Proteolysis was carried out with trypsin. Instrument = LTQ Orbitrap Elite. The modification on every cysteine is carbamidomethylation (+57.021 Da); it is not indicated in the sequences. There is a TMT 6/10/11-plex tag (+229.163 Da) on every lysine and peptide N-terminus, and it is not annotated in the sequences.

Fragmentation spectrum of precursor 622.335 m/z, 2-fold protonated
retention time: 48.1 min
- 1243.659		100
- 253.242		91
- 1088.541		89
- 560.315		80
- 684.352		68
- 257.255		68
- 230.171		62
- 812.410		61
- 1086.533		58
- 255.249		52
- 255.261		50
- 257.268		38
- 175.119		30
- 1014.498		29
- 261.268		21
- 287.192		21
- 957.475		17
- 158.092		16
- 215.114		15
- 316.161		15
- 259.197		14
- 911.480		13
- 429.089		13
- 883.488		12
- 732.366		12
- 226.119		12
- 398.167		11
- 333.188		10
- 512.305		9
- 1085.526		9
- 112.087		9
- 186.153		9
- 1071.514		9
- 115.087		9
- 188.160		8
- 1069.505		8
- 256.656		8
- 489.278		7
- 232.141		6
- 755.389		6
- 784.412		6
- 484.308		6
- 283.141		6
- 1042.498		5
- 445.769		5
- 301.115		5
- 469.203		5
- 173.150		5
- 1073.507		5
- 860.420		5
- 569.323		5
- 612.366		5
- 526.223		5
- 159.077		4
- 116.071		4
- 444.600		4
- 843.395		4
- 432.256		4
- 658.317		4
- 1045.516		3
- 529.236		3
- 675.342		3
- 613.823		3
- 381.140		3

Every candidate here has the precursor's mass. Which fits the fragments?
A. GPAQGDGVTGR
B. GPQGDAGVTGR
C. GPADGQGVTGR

Which one? B, GPQGDAGVTGR.

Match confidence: very high
Peaks accounted for:
- y1, 175.12
- y2, 232.14
- y3, 333.19
- y4, 432.26
- y5, 489.28
- y6, 560.32
- y7, 675.34
- y8, 732.37
- y9, 860.42
- y10, 957.48
- b1, 287.19
- b3, 512.31
- b4, 569.32
- b5, 684.35
- b6, 755.39
- b7, 812.41
- b8, 911.48
- y1-NH3, 158.09
- y2-NH3, 215.11
- y3-NH3, 316.16
- y7-NH3, 658.32
- y9-NH3, 843.40
- a1, 259.20
- a3, 484.31
- a7, 784.41
- a8, 883.49
- precursor-NH3 2+, 613.82
- precursor, 1243.66
- internal PQG, 283.14
- internal QGD, 301.12
- internal PQGD, 398.17
- internal PQGDA, 469.20
- internal PQGDAG, 526.22
- imm(R-NH3), 112.09
- cleaved tag, 230.17